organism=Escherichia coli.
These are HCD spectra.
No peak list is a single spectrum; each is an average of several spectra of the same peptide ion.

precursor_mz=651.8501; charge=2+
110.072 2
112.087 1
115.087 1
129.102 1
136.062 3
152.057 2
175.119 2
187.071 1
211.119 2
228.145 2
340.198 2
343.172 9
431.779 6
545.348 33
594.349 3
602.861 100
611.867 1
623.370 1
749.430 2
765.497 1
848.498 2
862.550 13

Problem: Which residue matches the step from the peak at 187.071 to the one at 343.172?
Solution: The distance between the peaks is 156.101, which fits the residue mass of arginine (R), 156.101.

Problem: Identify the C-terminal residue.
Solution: Arginine, i.e. R.

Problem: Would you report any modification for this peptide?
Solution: Yes, this peptide has phosphorylation on S10.

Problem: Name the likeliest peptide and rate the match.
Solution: DARPPLVVIS(ph)R
Estimated probability: 0.99

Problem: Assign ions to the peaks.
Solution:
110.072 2 none
112.087 1 imm. R-NH3
115.087 1 none
129.102 1 none
136.062 3 none
152.057 2 none
175.119 2 y1+
187.071 1 b2+
211.119 2 none
228.145 2 AR internal
340.198 2 none
343.172 9 b3+
431.779 6 y8-H3PO4++
545.348 33 y10-H3PO4++
594.349 3 none
602.861 100 precursor-H3PO4++
611.867 1 none
623.370 1 none
749.430 2 b7+
765.497 1 y7-H3PO4+
848.498 2 b8+
862.550 13 y8-H3PO4+